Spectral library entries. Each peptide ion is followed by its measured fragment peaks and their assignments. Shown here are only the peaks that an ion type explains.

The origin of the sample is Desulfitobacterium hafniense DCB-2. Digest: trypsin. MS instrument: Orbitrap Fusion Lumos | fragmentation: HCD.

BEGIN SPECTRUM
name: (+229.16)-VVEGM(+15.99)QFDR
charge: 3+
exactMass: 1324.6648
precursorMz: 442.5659
101.072 | 9% Imm-Q; 102.056 | 13% Imm-E; 120.082 | 19% Imm-F; 158.094 | 18% y(1)-NH3; 175.120 | 70% y(1);
230.172 | 66% intact tag; 273.121 | 17% y(2)-NH3; 290.148 | 25% y(2); 301.246 | 41% a(1); 329.241 | 100% b(1);
400.315 | 9% a(2); 428.310 | 73% b(2); 437.218 | 31% y(3); 529.359 | 10% a(3); 547.266 | 8% y(4)-H2O;
548.250 | 53% y(4)-NH3; 557.354 | 41% b(3); 565.277 | 29% y(4); 596.365 | 21% b(4)-H2O; 614.375 | 71% b(4)
END SPECTRUM
Confidence: firm, 99%

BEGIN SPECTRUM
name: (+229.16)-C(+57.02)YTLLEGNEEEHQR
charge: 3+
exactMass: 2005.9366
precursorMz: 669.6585
230.172 | 85% intact tag; 390.205 | 34% b(1); 440.240 | 28% y(3); 553.270 | 37% b(2); 636.309 | 33% b(3)-H2O;
654.319 | 100% b(3); 698.328 | 21% y(5); 767.403 | 80% b(4); 998.436 | 34% y(8); 1127.479 | 24% y(9)
END SPECTRUM
Confidence: firm, 99%

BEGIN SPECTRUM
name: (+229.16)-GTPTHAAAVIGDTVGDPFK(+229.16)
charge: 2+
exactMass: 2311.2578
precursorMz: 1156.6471
110.072 | 5% Imm-H; 230.172 | 26% intact tag; 351.180 | 4% internal-HAAA; 360.248 | 12% a(2); 376.279 | 27% y(1);
388.243 | 25% b(2); 407.208 | 4% internal-PTHA; 478.245 | 4% internal-PTHAA; 523.349 | 8% y(2); 549.284 | 5% internal-PTHAAA;
586.345 | 11% b(4); 602.388 | 4% y(3)-H2O; 620.402 | 100% y(3); 695.409 | 14% a(5); 705.390 | 3% b(5)-H2O;
723.403 | 22% b(5); 766.445 | 8% a(6); 792.452 | 8% y(5); 794.443 | 20% b(6); 865.480 | 24% b(7);
891.524 | 4% y(6); 892.528 | 4% y(6) isotope; 936.518 | 16% b(8); 992.568 | 8% y(7); 1035.585 | 11% b(9);
1148.669 | 7% b(10); 1164.612 | 4% y(9)
END SPECTRUM
Confidence: firm, 99%

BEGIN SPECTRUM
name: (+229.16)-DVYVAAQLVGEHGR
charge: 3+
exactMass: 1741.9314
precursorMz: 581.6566
101.072 | 8% Imm-Q; 110.072 | 23% Imm-H; 136.077 | 14% Imm-Y; 143.083 | 7% internal-AA; 175.120 | 16% y(1);
200.104 | 12% internal-AQ; 230.172 | 20% intact tag; 232.142 | 9% y(2); 324.133 | 8% internal-GEH; 345.200 | 17% b(1);
352.176 | 11% y(3)-NH3; 369.202 | 28% y(3); 416.274 | 10% a(2); 444.270 | 39% b(2); 498.245 | 7% y(4);
555.268 | 68% y(5); 579.339 | 11% a(3); 607.334 | 100% b(3); 654.337 | 65% y(6); 678.408 | 11% a(4);
706.403 | 89% b(4); 767.421 | 39% y(7); 777.441 | 75% b(5); 848.478 | 39% b(6); 878.456 | 13% y(8)-NH3;
895.481 | 15% y(8); 966.518 | 10% y(9); 976.537 | 19% b(7); 1037.556 | 6% y(10)
END SPECTRUM
Confidence: firm, 99%

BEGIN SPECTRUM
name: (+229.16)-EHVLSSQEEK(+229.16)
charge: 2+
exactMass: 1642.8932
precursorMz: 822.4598
110.072 | 15% Imm-H; 230.172 | 84% intact tag; 331.221 | 25% a(1); 359.216 | 64% b(1); 376.280 | 25% y(1);
468.281 | 19% a(2); 496.277 | 100% b(2); 505.323 | 27% y(2); 567.351 | 23% a(3); 595.345 | 56% b(3);
708.430 | 28% b(4); 762.425 | 11% y(4); 849.458 | 16% y(5); 936.492 | 51% y(6); 1049.576 | 61% y(7);
1148.649 | 18% y(8); 1268.640 | 11% b(9)
END SPECTRUM
Confidence: firm, 99%